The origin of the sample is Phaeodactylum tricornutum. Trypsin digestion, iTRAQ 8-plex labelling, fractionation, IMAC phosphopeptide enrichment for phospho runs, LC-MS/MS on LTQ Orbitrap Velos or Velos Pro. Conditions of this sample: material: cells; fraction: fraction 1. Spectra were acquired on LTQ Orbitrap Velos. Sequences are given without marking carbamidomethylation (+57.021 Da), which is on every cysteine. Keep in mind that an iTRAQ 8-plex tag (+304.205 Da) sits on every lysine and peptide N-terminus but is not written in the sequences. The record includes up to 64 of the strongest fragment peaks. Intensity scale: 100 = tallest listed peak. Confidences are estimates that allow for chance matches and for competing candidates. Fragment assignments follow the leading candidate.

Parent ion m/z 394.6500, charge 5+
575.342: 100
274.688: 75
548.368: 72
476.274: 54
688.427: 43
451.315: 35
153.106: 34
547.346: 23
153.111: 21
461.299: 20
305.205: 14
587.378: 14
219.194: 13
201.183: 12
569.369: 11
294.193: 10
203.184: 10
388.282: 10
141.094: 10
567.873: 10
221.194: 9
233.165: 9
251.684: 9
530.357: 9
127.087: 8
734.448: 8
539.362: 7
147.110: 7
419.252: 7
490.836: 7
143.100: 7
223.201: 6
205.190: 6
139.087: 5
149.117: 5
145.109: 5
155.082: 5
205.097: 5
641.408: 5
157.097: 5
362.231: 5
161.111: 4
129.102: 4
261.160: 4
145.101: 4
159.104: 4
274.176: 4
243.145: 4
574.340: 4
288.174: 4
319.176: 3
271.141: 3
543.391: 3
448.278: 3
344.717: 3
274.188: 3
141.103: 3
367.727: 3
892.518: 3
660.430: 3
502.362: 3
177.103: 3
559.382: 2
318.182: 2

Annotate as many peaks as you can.
127.09 is int GP-CO, 129.10 is int GV-CO, 155.08 is int GP, 157.10 is int GV, 177.10 is int FG-CO, 205.10 is int FG, 233.17 is int IF-CO, 261.16 is int IF, 274.69 is y2^2, 318.18 is int IFG, 362.23 is b1, 419.25 is b2, 448.28 is a3, 451.32 is y1, 476.27 is b3, 490.84 is y3^2, 530.36 is y2-H2O, 539.36 is y4^2, 547.35 is a4, 548.37 is y2, 567.87 is y5^2, 575.34 is b4, 587.38 is int GPK, 641.41 is y6^2, 660.43 is a5, 688.43 is b5, 734.45 is int FGPK, 892.52 is b7

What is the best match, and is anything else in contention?
#1 GGGVIFGPKPK, very strong

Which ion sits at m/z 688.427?
Ion b5 is the peak at m/z 688.427: the first 5 residues (GGGVI), charge 1+.

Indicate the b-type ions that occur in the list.
b1, b2, b3, b4, b5 and b7.